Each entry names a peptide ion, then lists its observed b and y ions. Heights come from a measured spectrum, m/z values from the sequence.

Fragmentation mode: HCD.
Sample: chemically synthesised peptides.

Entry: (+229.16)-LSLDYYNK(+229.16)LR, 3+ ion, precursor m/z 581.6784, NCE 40
#1 175.119|56.0 "y1"
#2 288.203|7.0 "y2"
#3 323.234|4.0 "y3(2+)"
#4 343.254|25.0 "b1"
#5 380.256|4.0 "y4(2+)"
#6 430.286|21.0 "b2"
#7 461.787|5.0 "y5(2+)"
#8 543.319|100.0 "y6(2+)"
#9 600.832|4.0 "y7(2+)"
#10 657.374|6.0 "y8(2+)"
#11 658.397|78.0 "b4"
#12 700.890|17.0 "y9(2+)"
#13 728.416|9.0 "b8(2+)"
#14 759.504|4.0 "y4"
#15 784.958|12.0 "b9(2+)"
#16 821.461|13.0 "b5"
#17 922.567|3.0 "y5"
#18 984.524|2.0 "b6"
#19 1085.630|2.0 "y6"
#20 1098.567|2.0 "b7"
#21 1200.657|2.0 "y7"

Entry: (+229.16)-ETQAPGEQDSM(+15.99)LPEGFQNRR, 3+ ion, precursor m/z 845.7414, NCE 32
#1 175.119|20.0 "y1"
#2 331.220|13.3 "y2"
#3 359.213|26.7 "b1"
#4 389.209|73.3 "y6(2+)"
#5 460.260|13.3 "b2"
#6 502.257|26.7 "y8(2+)"
#7 558.799|13.3 "y9(2+)"
#8 588.319|33.3 "b3"
#9 659.356|100.0 "b4"
#10 675.833|86.7 "y11(2+)"
#11 797.376|13.3 "y13(2+)"
#12 813.430|6.7 "b6"
#13 938.934|6.7 "y16(2+)"
#14 942.473|26.7 "b7"
#15 1003.507|6.7 "y8"
#16 1185.558|33.3 "b9"

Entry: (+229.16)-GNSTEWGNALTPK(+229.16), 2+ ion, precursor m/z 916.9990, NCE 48
#1 287.192|36.0 "b1"
#2 376.276|54.0 "y1"
#3 401.235|44.0 "b2"
#4 473.328|100.0 "y2"
#5 488.267|46.0 "b3"
#6 574.376|6.0 "y3"
#7 589.314|40.0 "b4"
#8 718.357|67.0 "b5"
#9 904.436|9.0 "b6"
#10 961.458|14.0 "b7"
#11 1075.501|17.0 "b8"
#12 1146.538|4.0 "b9"

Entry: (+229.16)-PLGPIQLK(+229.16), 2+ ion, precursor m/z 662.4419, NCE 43
#1 327.223|11.0 "b1"
#2 376.276|100.0 "y1"
#3 440.307|67.0 "b2"
#4 489.360|63.0 "y2"
#5 497.328|70.0 "b3"
#6 594.381|5.0 "b4"
#7 617.418|46.0 "y3"
#8 707.465|27.0 "b5"
#9 730.502|6.0 "y4"
#10 827.555|31.0 "y5"
#11 835.524|28.0 "b6"
#12 884.577|43.0 "y6"
#13 948.608|9.0 "b7"
#14 997.661|9.0 "y7"

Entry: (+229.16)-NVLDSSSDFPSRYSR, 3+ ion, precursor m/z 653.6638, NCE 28
#1 175.119|11.0 "y1"
#2 344.213|5.0 "b1"
#3 383.204|4.0 "y6(2+)"
#4 425.214|2.0 "y3"
#5 443.282|7.0 "b2"
#6 456.738|100.0 "y7(2+)"
#7 514.251|1.0 "y8(2+)"
#8 556.366|4.0 "b3"
#9 644.799|31.0 "y11(2+)"
#10 671.393|19.0 "b4"
#11 702.313|1.0 "y12(2+)"
#12 758.425|3.0 "b5"
#13 758.855|3.0 "y13(2+)"
#14 765.400|1.0 "y6"
#15 808.389|2.0 "y14(2+)"
#16 892.936|6.0 "b14(2+)"
#17 912.469|1.0 "y7"
#18 1047.516|21.0 "b8"

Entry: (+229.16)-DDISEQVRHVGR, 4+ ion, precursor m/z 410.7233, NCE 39
#1 175.119|11.0 "y1"
#2 232.140|8.0 "y2"
#3 234.638|3.0 "y4(2+)"
#4 312.688|2.0 "y5(2+)"
#5 331.209|8.0 "y3"
#6 345.197|18.0 "b1"
#7 362.222|8.0 "y6(2+)"
#8 426.252|14.0 "y7(2+)"
#9 460.224|100.0 "b2"
#10 468.268|12.0 "y4"
#11 490.773|16.0 "y8(2+)"
#12 534.289|33.0 "y9(2+)"
#13 573.308|10.0 "b3"
#14 660.340|2.0 "b4"

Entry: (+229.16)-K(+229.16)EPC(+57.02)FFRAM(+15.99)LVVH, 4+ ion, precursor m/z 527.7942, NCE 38
#1 156.077|100.0 "y1"
#2 255.145|10.0 "y2"
#3 294.218|3.0 "b1(2+)"
#4 354.214|1.0 "y3"
#5 358.739|14.0 "b2(2+)"
#6 407.265|1.0 "b3(2+)"
#7 475.269|5.0 "b7(3+)"
#8 487.281|8.0 "b4(2+)"
#9 494.773|1.0 "y8(2+)"
#10 498.948|4.0 "b8(3+)"
#11 547.960|9.0 "b9(3+)"
#12 560.815|5.0 "b5(2+)"
#13 585.654|4.0 "b10(3+)"
#14 587.428|2.0 "b1"
#15 618.677|4.0 "b11(3+)"
#16 634.349|3.0 "b6(2+)"
#17 651.700|2.0 "b12(3+)"
#18 716.471|2.0 "b2"
#19 747.918|1.0 "b8(2+)"
#20 821.436|2.0 "b9(2+)"
#21 877.978|1.0 "b10(2+)"

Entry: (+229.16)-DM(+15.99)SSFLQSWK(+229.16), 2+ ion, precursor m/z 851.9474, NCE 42
#1 345.197|100.0 "b1"
#2 376.276|97.0 "y1"
#3 492.233|5.0 "b2"
#4 562.355|50.0 "y2"
#5 579.265|4.0 "b3"
#6 649.387|50.0 "y3"
#7 666.297|6.0 "b4"
#8 777.446|22.0 "y4"
#9 813.365|7.0 "b5"
#10 890.530|12.0 "y5"
#11 926.449|3.0 "b6"
#12 1037.598|9.0 "y6"
#13 1054.508|2.0 "b7"
#14 1124.630|11.0 "y7"
#15 1211.662|6.0 "y8"